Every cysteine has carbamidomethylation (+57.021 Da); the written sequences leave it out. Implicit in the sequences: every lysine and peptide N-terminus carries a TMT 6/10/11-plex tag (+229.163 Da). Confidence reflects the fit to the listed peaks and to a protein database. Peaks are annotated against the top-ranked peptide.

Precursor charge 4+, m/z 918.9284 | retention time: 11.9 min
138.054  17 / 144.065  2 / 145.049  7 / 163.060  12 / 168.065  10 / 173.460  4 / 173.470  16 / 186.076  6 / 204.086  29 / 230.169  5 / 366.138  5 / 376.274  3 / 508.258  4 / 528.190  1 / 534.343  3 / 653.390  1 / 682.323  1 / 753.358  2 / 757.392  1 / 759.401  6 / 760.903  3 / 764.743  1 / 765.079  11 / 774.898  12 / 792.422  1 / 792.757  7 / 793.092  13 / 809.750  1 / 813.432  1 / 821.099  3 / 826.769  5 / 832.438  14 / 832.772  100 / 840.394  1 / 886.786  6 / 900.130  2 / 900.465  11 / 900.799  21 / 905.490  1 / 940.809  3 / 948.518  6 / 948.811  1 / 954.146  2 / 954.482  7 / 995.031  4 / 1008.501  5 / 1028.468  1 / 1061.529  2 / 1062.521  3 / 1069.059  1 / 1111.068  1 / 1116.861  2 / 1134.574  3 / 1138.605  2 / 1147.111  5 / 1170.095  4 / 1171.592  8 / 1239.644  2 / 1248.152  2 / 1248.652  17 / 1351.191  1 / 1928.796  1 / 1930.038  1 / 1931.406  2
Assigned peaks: 376.274 [y1 +K], 534.343 [y3 +GT], 508.258 [b2 +YD], 682.323 [b4 +SS], 753.358 [b5 +A], 840.394 [b6 +S], 1028.468 [b8 +ST], 774.898 [b10^2 +YK], 138.054 [HexNAc fragment], 144.065 [HexNAc fragment], 168.065 [HexNAc-2H2O], 186.076 [HexNAc-H2O], 204.086 [HexNAc], 366.138 [HexHexNAc], 528.190 [Hex2HexNAc], 765.079 [Y0^3], 832.772 [Y1^3], 900.465 [Y2^3], 954.482 [Y3^3], 1008.501 [Y4^3], 1062.521 [Y5^3], 1147.111 [Y0^2], 1248.652 [Y1^2], 230.169 [whole tag], 900.799 [Y2^3 iso1]
Peptide call: YDSSASSTYKPN[Glycan:HexNAc2Hex6]GTK as its M+1 isotope
Reliability: 0.90
Modified residues: an N-glycan of composition HexNAc2Hex6 on N12
Molecular formula: C144[13C]12H250N23[15N]3O73
Bonds covered: 8 of 14
From protein: Aspartic-type endopeptidase-like protein (CTHT_0016370, G0S288)
Taxon: Chaetomium thermophilum
Order taken from the database: Y1-D2, S7-T8, Y9-K10, P11-N12, G13-T14

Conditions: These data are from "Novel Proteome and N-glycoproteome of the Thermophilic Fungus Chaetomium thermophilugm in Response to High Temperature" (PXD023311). The sample analysed here came from Thermochaetoides thermophila. Sample details: strain: CGMCC 3.17990; material: mycelium; medium: CCM medium; time: 3 days growth; temperature: 30, 50 and 55 °C mixed in one TMT set; fraction: 2. Protease: trypsin. Fragmentation was carried out by HCD, with Q Exactive Plus as the instrument.